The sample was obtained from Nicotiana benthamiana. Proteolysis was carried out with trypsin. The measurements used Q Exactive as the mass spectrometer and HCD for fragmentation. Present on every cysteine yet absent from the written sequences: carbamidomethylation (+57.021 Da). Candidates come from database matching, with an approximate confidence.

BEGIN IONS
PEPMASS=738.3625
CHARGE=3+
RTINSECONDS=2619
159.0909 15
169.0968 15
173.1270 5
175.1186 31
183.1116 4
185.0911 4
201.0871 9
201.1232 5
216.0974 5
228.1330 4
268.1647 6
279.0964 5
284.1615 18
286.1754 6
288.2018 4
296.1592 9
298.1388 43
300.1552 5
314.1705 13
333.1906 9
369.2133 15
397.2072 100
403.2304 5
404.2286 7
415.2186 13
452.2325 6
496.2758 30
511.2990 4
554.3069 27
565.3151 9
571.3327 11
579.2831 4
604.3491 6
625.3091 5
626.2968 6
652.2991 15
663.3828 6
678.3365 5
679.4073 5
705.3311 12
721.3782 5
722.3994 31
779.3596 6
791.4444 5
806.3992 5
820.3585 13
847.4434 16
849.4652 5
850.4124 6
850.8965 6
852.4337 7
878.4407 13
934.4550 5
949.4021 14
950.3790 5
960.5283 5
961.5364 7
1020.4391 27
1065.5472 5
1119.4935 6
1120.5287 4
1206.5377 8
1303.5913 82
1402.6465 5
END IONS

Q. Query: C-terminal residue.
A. R, arginine.

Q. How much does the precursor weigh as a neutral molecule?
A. 2212.066 Da, i.e. (m/z − 1.00728) × 3.

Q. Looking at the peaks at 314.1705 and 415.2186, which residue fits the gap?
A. For a gap of 101.0481, the match is threonine (T), with residue mass 101.0477.

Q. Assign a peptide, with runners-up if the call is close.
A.
1. (ac)-ASLTVPAEVPSVAEDCEQLR (0.99)

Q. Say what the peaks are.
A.
* 169.10 = internal PA
* 173.13 = internal SL-CO
* 175.12 = y1
* 183.11 = internal SL-H2O
* 185.09 = internal PS
* 201.09 = b2
* 201.12 = internal SL
* 268.16 = internal VPA
* 284.16 = internal VPS
* 286.18 = a3
* 288.20 = y2
* 296.16 = b3-H2O
* 298.14 = internal PAE
* 300.16 = internal AEV
* 314.17 = b3
* 369.21 = internal TVPA
* 397.21 = b4-H2O
* 415.22 = b4
* 496.28 = b5-H2O
* 652.30 = y11++
* 705.33 = y5
* 820.36 = y6
* 949.40 = y7
* 1020.44 = y8
* 1206.54 = y10
* 1303.59 = y11
* 1402.65 = y12

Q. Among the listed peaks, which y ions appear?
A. y1, y2, y5, y6, y7, y8, y10, y11 and y12.

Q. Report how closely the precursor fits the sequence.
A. theoretical_mz=738.3633; error=-1.1 ppm.